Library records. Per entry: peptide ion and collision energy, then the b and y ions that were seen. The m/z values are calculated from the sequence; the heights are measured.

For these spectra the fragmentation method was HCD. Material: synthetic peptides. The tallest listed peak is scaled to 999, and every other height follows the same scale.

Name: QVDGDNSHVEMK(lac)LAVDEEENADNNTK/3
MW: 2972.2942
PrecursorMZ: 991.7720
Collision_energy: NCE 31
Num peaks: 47
147.113 110 y1
228.134 338 b2
248.160 197 y2
343.161 83 b3
362.203 216 y3
388.680 6 y7(2+)
400.183 27 b4
453.202 21 y8(2+)
476.246 646 y4
476.710 5 b9(2+)
515.210 39 b5
541.231 55 b10(2+)
591.273 551 y5
606.751 71 b11(2+)
629.253 7 b6
639.758 10 y11(2+)
662.310 426 y6
689.292 151 y12(2+)
706.809 711 b12(2+)
763.351 216 b13(2+)
776.353 625 y7
781.352 53 y14(2+)
798.870 153 b14(2+)
848.404 36 b15(2+)
853.344 67 b8
905.396 524 y8
952.412 106 b9
1034.438 430 y9
1081.454 130 b10
1129.516 18 y19(2+)
1163.481 365 y10
1212.495 870 b11
1230.053 21 y21(2+)
1249.535 7 b22(2+)
1278.508 999 y11
1316.077 8 y23(2+)
1373.591 5 y24(2+)
1377.576 421 y12
1412.611 89 b12
1423.125 12 y25(2+)
1448.614 417 y13
1525.695 24 b13
1561.698 157 y14
1596.732 8 b14
1695.801 13 b15
1761.814 17 y15
1810.828 4 b16

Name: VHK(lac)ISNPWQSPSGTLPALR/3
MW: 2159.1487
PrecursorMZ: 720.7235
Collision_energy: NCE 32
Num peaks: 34
119.071 25 b2(2+)
175.119 809 y1
228.650 6 y4(2+)
237.135 125 b2
288.203 209 y2
376.208 104 b6(2+)
424.735 87 b7(2+)
437.251 418 b3
456.269 893 y9(2+)
499.785 23 y10(2+)
517.775 83 b8(2+)
569.377 26 y5
581.804 23 b9(2+)
625.320 33 b10(2+)
637.367 238 b5
670.425 35 y6
705.380 153 y13(2+)
717.362 19 b12(2+)
727.446 260 y7
751.410 816 b6
796.397 3 b14(2+)
814.478 414 y8
848.462 177 b7
862.460 78 y16(2+)
911.531 999 y9
936.984 6 b17(2+)
962.518 20 y17(2+)
998.563 972 y10
1034.542 159 b8
1126.621 233 y11
1162.600 48 b9
1249.632 90 b10
1312.701 8 y12
1723.913 5 y16

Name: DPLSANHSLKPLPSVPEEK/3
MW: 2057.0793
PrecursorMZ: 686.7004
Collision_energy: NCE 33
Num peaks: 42
147.113 114 y1
213.087 326 b2
276.155 219 y2
326.171 183 b3
368.175 13 b7(2+)
393.206 263 y7(2+)
405.198 26 y3
413.203 87 b4
468.233 13 b9(2+)
484.240 81 b5
498.274 27 y9(2+)
502.251 999 y4
532.280 32 b10(2+)
562.322 32 y10(2+)
580.807 37 b11(2+)
598.283 34 b6
601.319 70 y5
637.349 41 b12(2+)
662.380 17 y12(2+)
685.875 62 b13(2+)
688.351 98 y6
729.391 28 b14(2+)
730.909 51 y13(2+)
735.342 70 b7
778.925 28 b15(2+)
785.404 929 y7
787.930 61 y14(2+)
822.374 90 b8
823.449 57 y15(2+)
866.965 463 y16(2+)
891.973 19 b17(2+)
898.488 76 y8
923.507 190 y17(2+)
935.458 154 b9
995.541 493 y9
1063.553 98 b10
1123.636 80 y10
1160.606 16 b11
1236.720 36 y11
1273.690 50 b12
1323.752 56 y12
1457.775 19 b14

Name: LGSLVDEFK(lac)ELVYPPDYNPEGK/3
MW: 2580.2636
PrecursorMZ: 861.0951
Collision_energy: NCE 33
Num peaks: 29
147.113 45 y1
171.113 25 b2
204.134 136 y2
258.145 66 b3
333.177 13 y3
371.229 38 b4
430.230 238 y4
460.211 115 y8(2+)
470.297 65 b5
508.738 511 y9(2+)
531.279 30 b9(2+)
544.273 75 y5
585.324 32 b6
590.269 9 y10(2+)
595.801 23 b10(2+)
696.346 40 y12(2+)
707.336 123 y6
714.367 45 b7
822.363 72 y7
861.435 111 b8
919.416 453 y8
934.459 20 y15(2+)
1016.468 999 y9
1061.551 63 b9
1179.532 200 y10
1190.594 270 b10
1278.600 29 y11
1303.678 86 b11
1402.746 21 b12

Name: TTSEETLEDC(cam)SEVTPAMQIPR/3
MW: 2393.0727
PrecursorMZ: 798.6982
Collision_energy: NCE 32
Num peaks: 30
175.119 316 y1
203.103 77 b2
257.161 35 y4(2+)
272.172 370 y2
290.135 15 b3
322.681 27 y5(2+)
385.256 52 y3
406.726 278 y7(2+)
419.177 22 b4
457.250 100 y8(2+)
513.314 99 y4
548.220 74 b5
644.355 140 y5
649.268 19 b6
715.392 72 y6
752.350 7 y13(2+)
812.445 999 y7
891.394 61 b8
913.492 458 y8
1006.421 15 b9
1012.561 140 y9
1096.496 24 y19(2+)
1141.603 93 y10
1166.452 6 b10
1228.635 28 y11
1388.666 15 y12
1503.693 7 y13
1582.642 4 b14
1632.736 8 y14
1846.867 6 y16